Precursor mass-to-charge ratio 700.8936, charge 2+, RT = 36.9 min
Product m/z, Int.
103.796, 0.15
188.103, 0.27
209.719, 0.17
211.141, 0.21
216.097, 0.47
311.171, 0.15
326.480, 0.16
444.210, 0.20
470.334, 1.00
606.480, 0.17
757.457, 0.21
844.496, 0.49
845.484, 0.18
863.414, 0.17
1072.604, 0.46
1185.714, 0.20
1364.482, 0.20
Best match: NTLDLSC(pam)IPLLK - 75%
Ion assignments: a2 at 188.10, b2 at 216.10, b3-H2O at 311.17, b4 at 444.21, y4 at 470.33, y6 at 757.46, y7 at 844.50, y9 at 1072.60

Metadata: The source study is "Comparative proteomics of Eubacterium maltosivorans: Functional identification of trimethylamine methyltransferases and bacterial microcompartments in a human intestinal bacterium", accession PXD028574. The sample analysed here came from Eubacterium maltosivorans. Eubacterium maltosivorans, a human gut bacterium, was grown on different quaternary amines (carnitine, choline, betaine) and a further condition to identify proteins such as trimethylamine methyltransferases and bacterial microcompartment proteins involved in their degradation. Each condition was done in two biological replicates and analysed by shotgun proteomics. Sample details: material: cells; medium: basal medium with 2.5 g/L peptone and 2.5 g/L yeast extract; treatment: betaine; dose: 20 mM; time: late exponential phase. The protein sample was treated with trypsin for digestion. Which instrument and fragmentation? Orbitrap Exploris 480 and HCD.